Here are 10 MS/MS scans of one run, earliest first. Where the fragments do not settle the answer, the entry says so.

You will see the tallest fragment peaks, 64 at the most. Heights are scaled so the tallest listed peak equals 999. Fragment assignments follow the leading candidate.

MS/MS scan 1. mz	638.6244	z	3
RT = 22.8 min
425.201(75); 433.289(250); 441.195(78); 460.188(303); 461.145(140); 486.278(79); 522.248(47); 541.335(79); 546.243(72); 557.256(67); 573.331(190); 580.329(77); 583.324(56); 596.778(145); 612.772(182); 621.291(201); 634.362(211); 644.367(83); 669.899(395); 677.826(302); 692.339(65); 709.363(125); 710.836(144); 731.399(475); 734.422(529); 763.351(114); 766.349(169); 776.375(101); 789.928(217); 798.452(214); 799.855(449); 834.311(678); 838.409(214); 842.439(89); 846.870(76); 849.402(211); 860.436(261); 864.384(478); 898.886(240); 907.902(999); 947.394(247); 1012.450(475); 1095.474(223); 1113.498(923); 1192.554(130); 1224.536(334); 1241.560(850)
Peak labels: y4 = 580.329; y5 +E = 709.363; y6 +E = 838.409; y7 +C[+71.0371] = 1012.450; y8 +T = 1113.498; y8++ = 557.256; y9 +Q = 1241.560; y9++ = 621.291; y10++ +I = 677.826; y12++ +ED = 799.855; y13++ +E = 864.384; y14++ +S = 907.902; y5-NH3 = 692.339; y9-NH3 = 1224.536; y9-NH3++ = 612.772; y14-H2O++ = 898.886
Sequence: VSEEDIQTC[+71.0371]EERYNK, 0.90
Chemical formula: C78H124N22O32S | Theoretical neutral mass: 1912.8473 Da | Observed mass: 1912.851 Da

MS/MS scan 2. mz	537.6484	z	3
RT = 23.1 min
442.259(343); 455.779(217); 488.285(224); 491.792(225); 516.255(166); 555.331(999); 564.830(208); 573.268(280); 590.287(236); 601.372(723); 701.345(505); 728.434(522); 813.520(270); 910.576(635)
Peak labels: y4 = 488.285; y5 +L = 601.372; y7 +LV = 813.520; y8 +P = 910.576; b5 = 573.268; b6 +K = 701.345
Sequence: RTEEGKPLVLDVVR, 0.90
Chemical formula: C70H123N21O22 | Theoretical neutral mass: 1609.9152 Da | Observed mass: 1609.923 Da | Specificity: one end was not made by the enzyme

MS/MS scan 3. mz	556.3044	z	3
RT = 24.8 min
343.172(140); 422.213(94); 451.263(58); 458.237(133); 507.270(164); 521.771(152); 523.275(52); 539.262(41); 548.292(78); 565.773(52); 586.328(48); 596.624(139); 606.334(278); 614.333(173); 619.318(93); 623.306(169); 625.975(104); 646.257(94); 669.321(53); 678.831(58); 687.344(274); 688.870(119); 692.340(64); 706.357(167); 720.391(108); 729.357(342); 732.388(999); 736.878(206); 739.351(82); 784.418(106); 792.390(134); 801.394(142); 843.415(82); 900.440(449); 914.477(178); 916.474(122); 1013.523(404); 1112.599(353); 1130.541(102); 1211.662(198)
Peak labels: y5 = 548.292; y6 +A = 619.318; y7 +S = 706.357; y8 +H = 843.415; y8++ = 422.213; y9 +G = 900.440; y10 +I = 1013.523; y10++ = 507.270; y11 +V = 1112.599; y12 +V = 1211.662; y12++ = 606.334; y15++ +ENI = 784.418
Sequence: VENIVVIGHSAC[+71.0371]GGIK, 0.70
Observed mass: 1665.891 Da

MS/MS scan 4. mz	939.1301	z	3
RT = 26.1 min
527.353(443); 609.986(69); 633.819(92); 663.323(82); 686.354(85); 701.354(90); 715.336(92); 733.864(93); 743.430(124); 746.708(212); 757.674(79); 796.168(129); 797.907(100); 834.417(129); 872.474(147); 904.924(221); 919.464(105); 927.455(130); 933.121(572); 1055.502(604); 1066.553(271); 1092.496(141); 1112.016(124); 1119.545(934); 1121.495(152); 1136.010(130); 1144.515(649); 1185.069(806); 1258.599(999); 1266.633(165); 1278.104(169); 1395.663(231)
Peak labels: y5 = 527.353; y7 +SE = 743.430; y8 +E = 872.474; y10 +GH = 1066.553; y12 +AE = 1266.633; y12++ = 633.819; y13 +E = 1395.663; y14++ +A = 733.864; y15++ +K = 797.907; y19++ = 1055.502; y20++ +K = 1119.545; y21++ +M = 1185.069; y22++ +F = 1258.599; b7 = 834.417; b20++ = 1144.515; b20-NH3++ = 1136.010; p-NH3+++ = 933.121
Sequence: ANLFMKEQEEKAEAEGHESEPIGLK via the M+1 peak, 0.99
Chemical formula: C121H192N32O43S | Theoretical neutral mass: 2813.3542 Da | Observed mass: 2814.368 Da (M+1 peak)

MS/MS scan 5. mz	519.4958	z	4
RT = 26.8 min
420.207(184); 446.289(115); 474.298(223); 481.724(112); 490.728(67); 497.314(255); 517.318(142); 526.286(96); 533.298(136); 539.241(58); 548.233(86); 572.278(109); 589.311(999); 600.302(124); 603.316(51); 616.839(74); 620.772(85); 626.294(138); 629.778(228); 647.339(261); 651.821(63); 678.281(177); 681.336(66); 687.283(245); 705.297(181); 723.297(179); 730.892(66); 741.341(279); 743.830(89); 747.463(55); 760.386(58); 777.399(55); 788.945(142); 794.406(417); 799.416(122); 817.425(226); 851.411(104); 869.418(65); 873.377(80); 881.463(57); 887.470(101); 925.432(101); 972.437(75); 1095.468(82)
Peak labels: y5 = 626.294; y6 +D[-18.0106] = 723.297; y7 +K = 851.411; y8++ +E = 490.728; y9 +D = 1095.468; y9++ = 548.233; y10++ +Y = 629.778; y11++ +D = 687.283; y12++ +L = 743.830; b5 = 589.311; b7 +LD = 817.425; y6-H2O = 705.297; y8-H2O++ = 481.724; y9-H2O++ = 539.241; y10-H2O++ = 620.772; y11-H2O++ = 678.281; b5-NH3 = 572.278; b7-H2O = 799.416
Sequence: RIGFDLDYDEKD[-18.0106]SSYNR, 0.85
Chemical formula: C90H131N25O32 | Theoretical neutral mass: 2073.9392 Da | Observed mass: 2073.954 Da

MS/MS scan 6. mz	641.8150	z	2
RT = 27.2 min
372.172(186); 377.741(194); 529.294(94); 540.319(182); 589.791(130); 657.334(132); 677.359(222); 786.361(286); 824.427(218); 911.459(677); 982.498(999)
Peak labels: y6 = 677.359; y7 +F = 824.427; y8 +S = 911.459; y9 +A = 982.498
Sequence: NWASFSTGEKR, 0.90
Chemical formula: C56H83N17O18 | Theoretical neutral mass: 1281.6102 Da | Observed mass: 1281.615 Da | Specificity: one end was not made by the enzyme

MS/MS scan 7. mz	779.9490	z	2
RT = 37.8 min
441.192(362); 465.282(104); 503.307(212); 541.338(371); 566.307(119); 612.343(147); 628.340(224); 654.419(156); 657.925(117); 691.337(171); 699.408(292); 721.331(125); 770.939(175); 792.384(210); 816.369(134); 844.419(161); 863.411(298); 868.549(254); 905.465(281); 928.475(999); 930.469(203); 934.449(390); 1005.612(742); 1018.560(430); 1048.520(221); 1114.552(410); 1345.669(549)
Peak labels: y5 = 541.338; y6 +L = 654.419; y8 +TL = 868.549; y9 +H = 1005.612; y9++ = 503.307; b4 = 441.192; b6 +IH = 691.337; b7 +T = 792.384; b8 +L = 905.465; b9 +L = 1018.560; p-H2O++ = 770.939; int(IHTL) = 465.282
Sequence: [+27.9949]-SEPVIHTLLPLSPK, 0.35; else S[+27.9949]EPVIHTLLPLSPK, 0.05
Observed mass: 1557.883 Da

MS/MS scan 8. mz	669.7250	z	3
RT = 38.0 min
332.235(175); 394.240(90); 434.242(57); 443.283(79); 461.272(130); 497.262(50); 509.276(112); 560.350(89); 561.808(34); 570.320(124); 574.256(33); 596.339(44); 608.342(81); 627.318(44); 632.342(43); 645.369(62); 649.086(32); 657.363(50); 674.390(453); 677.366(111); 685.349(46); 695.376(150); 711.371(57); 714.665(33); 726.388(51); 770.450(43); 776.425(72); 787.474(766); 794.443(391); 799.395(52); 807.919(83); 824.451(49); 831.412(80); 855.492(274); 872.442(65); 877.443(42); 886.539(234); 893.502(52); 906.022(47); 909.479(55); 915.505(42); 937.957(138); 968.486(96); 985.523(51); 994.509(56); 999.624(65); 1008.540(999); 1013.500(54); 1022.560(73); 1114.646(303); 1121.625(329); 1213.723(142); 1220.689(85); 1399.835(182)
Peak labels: y2 +K[+57.0215]K = 332.235; y3 +E = 461.272; y4 +V = 560.350; y5 +N = 674.390; y6 +I = 787.474; y6++ = 394.240; y7 +V = 886.539; y8 +L = 999.624; y9 +D = 1114.646; y10 +V = 1213.723; y12 +SV = 1399.835; y15++ +PNV = 855.492; y16++ +T = 906.022; b5 = 509.276; b6 +V = 608.342; b7 +S = 695.376; b8 +V = 794.443; b9 +V = 893.502; b10 +D = 1008.540; b11 +L = 1121.625; b12 +V = 1220.689; y5-NH3 = 657.363; y6-NH3 = 770.450; b7-H2O = 677.366; b8-H2O = 776.425; int(PNVSVV) = 596.339
Sequence: VPTPNVSVVDLVINVEK[+57.0215]K, 0.60; else VPTPNVSVVDLVINVEKK[+57.0215], 0.05
Observed mass: 2006.153 Da

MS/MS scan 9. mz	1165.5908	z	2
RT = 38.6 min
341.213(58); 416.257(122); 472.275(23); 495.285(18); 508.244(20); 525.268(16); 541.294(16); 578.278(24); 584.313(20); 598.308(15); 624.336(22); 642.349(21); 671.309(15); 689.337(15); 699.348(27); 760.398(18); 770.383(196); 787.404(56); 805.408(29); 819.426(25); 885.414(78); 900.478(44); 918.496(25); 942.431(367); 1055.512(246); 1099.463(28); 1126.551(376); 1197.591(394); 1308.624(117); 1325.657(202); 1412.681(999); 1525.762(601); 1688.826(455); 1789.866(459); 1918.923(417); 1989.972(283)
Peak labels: y4 = 416.257; y7 +N[-17.0265]AD = 699.348; y8 +A = 770.383; y9 +D = 885.414; y10 +G = 942.431; y11 +L = 1055.512; y12 +A = 1126.551; y13 +A = 1197.591; y14 +Q = 1325.657; y15 +S = 1412.681; y16 +L = 1525.762; y17 +Y = 1688.826; y18 +T = 1789.866; y19 +E = 1918.923; y20 +A = 1989.972; b3 +VQL = 341.213; b5 +AE = 541.294; b6 +T = 642.349; b7 +Y = 805.408; b8 +L = 918.496; y6-H2O = 584.313; y14-NH3 = 1308.624; b6-H2O = 624.336; b7-H2O = 787.404; b8-H2O = 900.478
Sequence: VQLAETYLSQAALGDAN[-17.0265]ADAIGR, 0.70
Observed mass: 2329.167 Da

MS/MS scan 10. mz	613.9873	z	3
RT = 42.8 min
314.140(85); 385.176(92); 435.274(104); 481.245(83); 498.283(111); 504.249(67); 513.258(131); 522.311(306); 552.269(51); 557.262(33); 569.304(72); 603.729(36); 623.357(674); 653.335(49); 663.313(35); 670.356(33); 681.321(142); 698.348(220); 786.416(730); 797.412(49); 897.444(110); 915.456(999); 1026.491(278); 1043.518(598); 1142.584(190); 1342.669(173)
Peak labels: y3 +FLR = 435.274; y4 +S = 522.311; y5 +T = 623.357; y6 +Y = 786.416; y7 +E = 915.456; y8 +Q = 1043.518; y9 +V = 1142.584; y11 +AE = 1342.669; b6 = 569.304; b7 +E = 698.348; b8 +V = 797.412; y7-H2O = 897.444; y8-NH3 = 1026.491; y8-H2O++ = 513.258; y11-NH3++ = 663.313; b5-NH3 = 481.245; b7-NH3 = 681.321; a7 = 670.356
Sequence: AQNALAEVQEYTSFLR, 0.90
Chemical formula: C81H126N22O27 | Theoretical neutral mass: 1838.9163 Da | Observed mass: 1838.940 Da

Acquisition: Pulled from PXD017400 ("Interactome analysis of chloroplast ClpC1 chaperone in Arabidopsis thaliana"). The sample under study is from Arabidopsis thaliana. In vivo substrate trapping of the chloroplast chaperone CLPC1 in Arabidopsis thaliana. Rosette leaf extracts from plants expressing STREPII-tagged CLPC1 wild type or a Walker B trap mutant were affinity purified and analysed by gel-slice LC-MS/MS to find enriched interactors. Strep-Tactin XT affinity purification, SDS-PAGE, 6 gel slices per lane, in-gel trypsin digestion, nanoLC C18 100 min gradient, Q Exactive data-dependent MS/MS. Sample details: material: rosette leaf, StrepTactin affinity eluate. Enzyme: trypsin. Analysis was carried out on Q Exactive.